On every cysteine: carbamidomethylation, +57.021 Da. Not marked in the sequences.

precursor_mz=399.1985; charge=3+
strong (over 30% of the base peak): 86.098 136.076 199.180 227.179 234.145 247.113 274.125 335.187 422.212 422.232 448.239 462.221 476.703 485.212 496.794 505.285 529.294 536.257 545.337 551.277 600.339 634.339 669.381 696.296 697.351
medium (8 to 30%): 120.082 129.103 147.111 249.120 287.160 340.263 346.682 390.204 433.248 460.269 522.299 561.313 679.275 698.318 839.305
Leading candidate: LILCCNSTSK (99%)
Mods: only the fixed ones
Elemental formula: C48H86N14O17S2
Share of listed intensity explained: 42%
Bonds covered: 8 of 9
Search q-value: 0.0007
Species: Homo sapiens
Annotation: L/I immonium 86.098, y(1)-H2O+ 129.103, y(1)+ 147.111, a(2)+ 199.180, b(2)+ 227.179, y(2)+ 234.145, y(3)+ 335.187, b(3)+ 340.263, y(4)+ 422.232, y(8)-NH3++ 476.703, y(8)++ 485.212, y(5)+ 536.257, y(6)-NH3+ 679.275, y(6)+ 696.296, y(7)-NH3+ 839.305

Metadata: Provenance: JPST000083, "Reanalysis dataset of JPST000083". The specimen is from Homo sapiens. Sample details: strain: 414C2 induced pluripotent stem cell line; material: cells. The proteins were cleaved with trypsin. Instrument | TripleTOF 5600.